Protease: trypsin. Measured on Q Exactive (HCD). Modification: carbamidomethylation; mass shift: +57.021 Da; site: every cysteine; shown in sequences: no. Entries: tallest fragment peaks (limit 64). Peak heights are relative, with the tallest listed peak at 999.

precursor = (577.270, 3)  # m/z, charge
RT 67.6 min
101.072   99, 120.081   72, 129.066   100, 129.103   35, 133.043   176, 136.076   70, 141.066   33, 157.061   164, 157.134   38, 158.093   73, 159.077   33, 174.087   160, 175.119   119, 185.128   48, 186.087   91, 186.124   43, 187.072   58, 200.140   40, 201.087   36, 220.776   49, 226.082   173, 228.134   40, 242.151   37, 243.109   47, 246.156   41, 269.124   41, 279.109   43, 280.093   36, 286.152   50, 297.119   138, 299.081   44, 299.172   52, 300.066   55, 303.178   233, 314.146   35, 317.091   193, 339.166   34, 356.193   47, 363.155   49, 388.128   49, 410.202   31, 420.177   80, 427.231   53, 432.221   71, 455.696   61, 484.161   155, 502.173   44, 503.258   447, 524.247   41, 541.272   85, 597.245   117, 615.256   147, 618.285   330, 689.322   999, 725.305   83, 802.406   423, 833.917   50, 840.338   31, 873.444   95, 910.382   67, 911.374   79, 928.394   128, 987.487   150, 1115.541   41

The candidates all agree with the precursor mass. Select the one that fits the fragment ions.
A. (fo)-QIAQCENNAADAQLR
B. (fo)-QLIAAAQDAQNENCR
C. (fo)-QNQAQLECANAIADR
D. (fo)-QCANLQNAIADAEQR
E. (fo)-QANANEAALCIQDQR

Answer D: (fo)-QCANLQNAIADAEQR. b and y ion matches: 2 for A, 2 for B, 2 for C, 16 for D and 3 for E.

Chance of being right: 0.90
Fragment annotation: 101.072 Imm-Q | 129.066 a1 | 133.043 Imm-C(cam) | 157.061 b1 | 157.134 int AI-CO | 158.093 y1-NH3 | 159.077 int AD-CO | 175.119 y1 | 185.128 int AI | 186.087 int AN | 187.072 int AD | 200.140 int NL-CO | 201.087 int AE | 228.134 int NL | 242.151 int LQ | 243.109 int QN | 286.152 y2-NH3 | 299.081 b2-H2O | 299.172 int ANL | 300.066 b2-NH3 | 303.178 y2 | 314.146 int QNA | 317.091 b2 | 356.193 int NLQ | 388.128 b3 | 427.231 int ANLQ | 432.221 y3 | 484.161 b4-H2O | 502.173 b4 | 503.258 y4 | 597.245 b5-H2O | 615.256 b5 | 618.285 y5 | 689.322 y6 | 725.305 b6-H2O | 802.406 y7 | 840.338 b7-NH3 | 873.444 y8 | 910.382 b8-H2O | 911.374 b8-NH3 | 928.394 b8 | 987.487 y9 | 1115.541 y10